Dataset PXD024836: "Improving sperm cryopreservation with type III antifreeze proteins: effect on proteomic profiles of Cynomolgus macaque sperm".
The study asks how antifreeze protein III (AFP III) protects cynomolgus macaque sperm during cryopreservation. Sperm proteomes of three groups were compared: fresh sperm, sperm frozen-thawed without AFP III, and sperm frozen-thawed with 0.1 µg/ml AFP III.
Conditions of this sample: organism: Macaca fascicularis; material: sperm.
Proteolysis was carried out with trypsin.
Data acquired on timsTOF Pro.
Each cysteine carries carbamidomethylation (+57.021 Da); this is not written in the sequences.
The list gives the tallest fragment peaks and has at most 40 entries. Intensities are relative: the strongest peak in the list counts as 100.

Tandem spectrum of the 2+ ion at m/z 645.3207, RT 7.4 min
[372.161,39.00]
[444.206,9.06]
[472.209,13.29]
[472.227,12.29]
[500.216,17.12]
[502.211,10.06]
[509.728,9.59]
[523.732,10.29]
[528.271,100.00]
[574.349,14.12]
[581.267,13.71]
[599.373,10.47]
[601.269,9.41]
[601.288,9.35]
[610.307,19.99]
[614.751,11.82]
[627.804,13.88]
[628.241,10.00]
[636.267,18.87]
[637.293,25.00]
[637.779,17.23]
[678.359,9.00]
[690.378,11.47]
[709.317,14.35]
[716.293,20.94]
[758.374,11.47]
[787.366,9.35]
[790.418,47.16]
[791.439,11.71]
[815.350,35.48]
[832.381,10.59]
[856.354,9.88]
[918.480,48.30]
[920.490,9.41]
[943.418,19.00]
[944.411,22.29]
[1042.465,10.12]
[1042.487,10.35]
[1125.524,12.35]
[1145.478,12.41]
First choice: AYHQTDVQVTK, firm
PTMs: none
Formula: C56H88N16O19
Explained intensity: 58%
Bonds covered: 8 of 10
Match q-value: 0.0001
Cleavage: one end was not made by the enzyme
Peak identities: 528.271 (y9++) | 918.480 (y8+) | 790.418 (y7+) | 372.161 (b3+) | 815.350 (b7+) | 716.293 (b6+) | 943.418 (b8+) | 500.216 (b4+) | 574.349 (y5+) | 472.209 (b8++) | 1125.524 (b10-H2O+) | 472.227 (a4+) | 1042.487 (b9+) | 601.269 (b5+) | 601.288 (y10-NH3++) | 787.366 (a7+) | 444.206 (int(QTDV))